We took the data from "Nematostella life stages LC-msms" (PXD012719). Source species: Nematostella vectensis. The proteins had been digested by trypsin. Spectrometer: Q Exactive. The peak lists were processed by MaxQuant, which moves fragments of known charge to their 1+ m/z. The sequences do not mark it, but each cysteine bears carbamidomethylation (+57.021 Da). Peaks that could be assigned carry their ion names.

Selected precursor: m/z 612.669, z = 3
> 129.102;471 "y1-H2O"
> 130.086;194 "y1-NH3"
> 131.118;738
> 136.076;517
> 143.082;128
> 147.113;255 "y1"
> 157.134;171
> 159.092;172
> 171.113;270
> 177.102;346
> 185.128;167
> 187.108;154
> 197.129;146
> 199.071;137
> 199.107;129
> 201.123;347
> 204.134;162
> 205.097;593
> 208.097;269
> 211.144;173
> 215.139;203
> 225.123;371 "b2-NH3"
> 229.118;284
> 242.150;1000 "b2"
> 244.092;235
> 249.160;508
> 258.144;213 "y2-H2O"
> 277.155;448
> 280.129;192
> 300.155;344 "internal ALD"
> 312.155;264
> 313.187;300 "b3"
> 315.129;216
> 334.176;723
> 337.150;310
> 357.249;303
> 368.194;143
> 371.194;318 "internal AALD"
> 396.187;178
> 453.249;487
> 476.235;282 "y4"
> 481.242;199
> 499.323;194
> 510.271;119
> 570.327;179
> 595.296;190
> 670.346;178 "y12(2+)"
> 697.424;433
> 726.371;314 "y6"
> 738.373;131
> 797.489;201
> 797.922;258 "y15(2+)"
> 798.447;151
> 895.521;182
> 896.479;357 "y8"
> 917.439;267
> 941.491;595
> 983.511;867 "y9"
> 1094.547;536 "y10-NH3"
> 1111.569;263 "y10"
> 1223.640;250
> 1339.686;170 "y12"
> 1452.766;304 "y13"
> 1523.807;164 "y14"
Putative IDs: {"LQAALDLQSGILHAEEK": "99%"}
Modifications: none; Elemental formula: C80H134N22O27; Matched intensity: 37%; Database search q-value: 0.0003; Source protein: PCI domain-containing protein (NEMVEDRAFT_v1g219029, A7SXG5); Neutral mass: 1834.985 Da